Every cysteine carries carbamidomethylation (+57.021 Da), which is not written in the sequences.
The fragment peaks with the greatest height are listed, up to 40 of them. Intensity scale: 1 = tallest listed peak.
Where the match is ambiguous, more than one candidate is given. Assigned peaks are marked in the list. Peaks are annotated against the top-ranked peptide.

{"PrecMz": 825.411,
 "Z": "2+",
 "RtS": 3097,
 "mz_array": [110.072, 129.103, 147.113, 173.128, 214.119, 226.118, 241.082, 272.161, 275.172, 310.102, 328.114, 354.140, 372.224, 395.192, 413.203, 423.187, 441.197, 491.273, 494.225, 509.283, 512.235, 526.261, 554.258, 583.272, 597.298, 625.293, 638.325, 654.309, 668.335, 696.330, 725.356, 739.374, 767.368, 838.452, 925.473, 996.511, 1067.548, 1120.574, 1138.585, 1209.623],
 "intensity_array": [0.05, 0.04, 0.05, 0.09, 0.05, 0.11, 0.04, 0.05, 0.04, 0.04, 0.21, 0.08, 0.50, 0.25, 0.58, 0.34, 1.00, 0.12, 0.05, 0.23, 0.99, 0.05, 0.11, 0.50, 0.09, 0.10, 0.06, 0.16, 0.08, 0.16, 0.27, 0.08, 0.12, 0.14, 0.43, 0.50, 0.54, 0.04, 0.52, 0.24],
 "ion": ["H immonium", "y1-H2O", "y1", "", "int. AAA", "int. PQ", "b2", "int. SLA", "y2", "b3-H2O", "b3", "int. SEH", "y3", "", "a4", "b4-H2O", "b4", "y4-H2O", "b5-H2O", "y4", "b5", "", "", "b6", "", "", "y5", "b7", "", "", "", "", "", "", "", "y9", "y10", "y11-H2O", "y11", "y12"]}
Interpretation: (pyro)-QESLAAAASISEHPQK
Chance of being right: 0.99
Chemical formula: C70H112N20O26
Explained intensity: 78%
Backbone bonds with an ion: 11 of 15

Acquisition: The biological material was derived from Homo sapiens. Recorded for this sample: clinical group: histologically normal; time: adult; material: adrenal gland; extract: SDS-PAGE gel protein fractionation; method: gel fractionation, LTQ Orbitrap Elite; fraction: 21. The protease here was trypsin. Frag. method: HCD.